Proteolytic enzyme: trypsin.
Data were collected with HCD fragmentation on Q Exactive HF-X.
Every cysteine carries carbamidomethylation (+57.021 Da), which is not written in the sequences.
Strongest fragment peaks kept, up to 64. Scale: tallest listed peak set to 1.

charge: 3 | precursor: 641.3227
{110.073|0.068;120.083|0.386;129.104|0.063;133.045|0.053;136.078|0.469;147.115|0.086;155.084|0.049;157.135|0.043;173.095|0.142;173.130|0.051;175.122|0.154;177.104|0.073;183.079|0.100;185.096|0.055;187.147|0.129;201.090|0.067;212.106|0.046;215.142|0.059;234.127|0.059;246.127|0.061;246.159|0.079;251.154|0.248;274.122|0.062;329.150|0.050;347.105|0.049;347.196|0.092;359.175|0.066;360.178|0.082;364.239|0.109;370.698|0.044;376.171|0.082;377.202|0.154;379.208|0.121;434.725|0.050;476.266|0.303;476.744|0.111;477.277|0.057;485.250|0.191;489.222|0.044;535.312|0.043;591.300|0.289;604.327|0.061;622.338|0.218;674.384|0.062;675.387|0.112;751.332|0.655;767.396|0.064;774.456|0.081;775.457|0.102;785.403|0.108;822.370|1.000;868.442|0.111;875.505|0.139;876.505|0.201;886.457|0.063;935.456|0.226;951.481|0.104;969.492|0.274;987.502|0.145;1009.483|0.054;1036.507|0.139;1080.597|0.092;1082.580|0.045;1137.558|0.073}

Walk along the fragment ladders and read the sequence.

The neutral mass is 1920.946 Da for the 3+ precursor at m/z 641.3227.

y series (read from the C-terminus; start 19.018, water plus a proton):
y1 175.122: +156.104 = R
y2 246.159: +71.037 = A
y3 377.202: +131.043 = M
y4 476.266: +99.064 = V
y5 591.300: +115.034 = D
y6 751.332: +160.032 = C(+57.02)
y7 822.370: +71.038 = A
y8 935.456: +113.086 = L/I
y9 1036.507: +101.051 = T
y10 1137.558: +101.051 = T
Intact peptide (MH+) less the final y ion: 784.40 = a gap (residues unknown)

b series, N-terminal end first, starting from the mass of a proton (1.007):
b2 251.154: +250.147 = a gap that fits H + L/I (order open)
b3 364.239: +113.085 = L/I
b? 622.338: +258.099 = a mass that would fit E + E
b? 785.403: +163.065 = Y
b? 886.457: +101.054 = T
b? 987.502: +101.045 = T

So far the sequence reads {250.147}L{258.099}YTTLACDVMAR, with masses in place of the unread parts. Read L as L or I.

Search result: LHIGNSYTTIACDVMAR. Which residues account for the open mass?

- LH: calculated 250.143, observed 250.147
- GNS: calculated 258.096, observed 258.099
The whole peptide comes to 1920.919 Da, against 1920.946 measured.

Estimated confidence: confident, 99%
Labelled peaks: y7 (822.37), y6 (751.33), imm(Y) (136.08), y4 (476.27), y5 (591.30), b9-H2O (969.49), b2 (251.15), y8 (935.46), b6 (622.34), b9-H2O^2 (485.25), y1 (175.12), y3 (377.20), b9 (987.50), y9 (1036.51), TI-CO internal (187.15), b8-H2O (868.44), b3 (364.24), b7 (785.40), y6^2 (376.17), y3-NH3 (360.18), y2 (246.16), y10 (1137.56), imm(H) (110.07), b7-H2O (767.40), b8 (886.46), b6-H2O (604.33), TI internal (215.14), imm(C(cam)) (133.05), b8-H2O^2 (434.73), ACD internal (347.11), b10-H2O (1082.58)